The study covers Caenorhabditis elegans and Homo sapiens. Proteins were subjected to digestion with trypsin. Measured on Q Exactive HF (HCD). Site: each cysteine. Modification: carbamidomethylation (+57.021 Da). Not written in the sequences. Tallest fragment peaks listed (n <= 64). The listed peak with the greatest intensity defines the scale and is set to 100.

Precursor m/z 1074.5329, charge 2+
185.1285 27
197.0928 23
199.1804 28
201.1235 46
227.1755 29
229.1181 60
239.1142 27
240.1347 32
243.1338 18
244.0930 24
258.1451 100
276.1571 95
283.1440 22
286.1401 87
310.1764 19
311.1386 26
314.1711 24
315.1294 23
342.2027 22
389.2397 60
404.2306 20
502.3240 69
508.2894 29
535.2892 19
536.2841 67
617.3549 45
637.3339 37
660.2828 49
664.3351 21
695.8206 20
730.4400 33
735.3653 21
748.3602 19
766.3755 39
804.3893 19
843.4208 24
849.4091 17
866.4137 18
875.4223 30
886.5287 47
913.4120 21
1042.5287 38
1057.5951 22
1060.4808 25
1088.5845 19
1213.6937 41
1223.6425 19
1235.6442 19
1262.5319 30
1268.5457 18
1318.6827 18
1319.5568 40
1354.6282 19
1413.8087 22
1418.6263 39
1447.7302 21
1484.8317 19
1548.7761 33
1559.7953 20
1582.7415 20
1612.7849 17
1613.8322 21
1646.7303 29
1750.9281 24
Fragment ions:
276.1571	y2
389.2397	y3
502.3240	y4
617.3549	y5
730.4400	y6
886.5287	y8
1088.5845	y10
1235.6442	y11
1612.7849	y14
875.4223	y15^2+
229.1181	b2
286.1401	b3
536.2841	b5
637.3339	b6
766.3755	b7
913.4120	b8
1060.4808	b9
1262.5319	b11
1319.5568	b12
660.2828	b12^2+
1418.6263	b13
1646.7303	b15
1318.6827	y12-CH4SO
1447.7302	y13-CH4SO
1548.7761	y14-CH4SO
843.4208	y15-CH4SO^2+
866.4137	y15-H2O^2+
748.3602	b7-H2O
849.4091	b8-CH4SO
1354.6282	b13-CH4SO
1582.7415	b15-CH4SO
201.1235	a2
258.1451	a3
508.2894	a5
1042.5287	prec-CH4SO^2+
199.1804	internal-LI-CO
227.1755	internal-LI
239.1142	internal-HT
243.1338	internal-IE
342.2027	internal-LDL
Best candidate: DLGIHTEM[Oxidation]FSDGVLDLIEK (99%)
Modifications: oxidation on M8
Precursor error: +2.6 ppm
Cleavages seen: 15 of 18
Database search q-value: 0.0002
Order not fixed by the main ion series: D1-L2, S10-D11, E18-K19